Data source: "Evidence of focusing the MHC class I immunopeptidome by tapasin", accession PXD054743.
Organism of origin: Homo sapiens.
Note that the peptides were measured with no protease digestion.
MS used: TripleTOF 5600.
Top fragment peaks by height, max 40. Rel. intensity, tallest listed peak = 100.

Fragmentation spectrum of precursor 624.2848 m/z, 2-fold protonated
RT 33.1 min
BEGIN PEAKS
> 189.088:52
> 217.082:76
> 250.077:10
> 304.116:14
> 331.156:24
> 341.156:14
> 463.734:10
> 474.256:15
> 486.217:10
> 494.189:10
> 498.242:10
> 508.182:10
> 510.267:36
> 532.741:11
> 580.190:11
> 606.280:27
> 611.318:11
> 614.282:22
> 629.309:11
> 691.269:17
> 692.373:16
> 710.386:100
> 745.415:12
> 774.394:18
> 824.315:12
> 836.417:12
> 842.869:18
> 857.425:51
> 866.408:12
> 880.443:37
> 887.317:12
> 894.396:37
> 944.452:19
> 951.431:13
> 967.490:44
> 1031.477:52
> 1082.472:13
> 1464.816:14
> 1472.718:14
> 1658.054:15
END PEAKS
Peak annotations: y6+ at 710.386, b2+ at 217.082, a2+ at 189.088, y9+ at 1031.477, y7+ at 857.425, y9-CH4SO+ at 967.490, b8+ at 894.396, y4+ at 510.267, y8+ at 944.452, y6-H2O+ at 692.373, b3+ at 304.116, b10+ at 1082.472, a8+ at 866.408, b10-H2O++ at 532.741
Peptide: SESSM[+15.9949]SLRSTF, probability 99%
Order taken from the database: S1-E2, S6-L7, S9-T10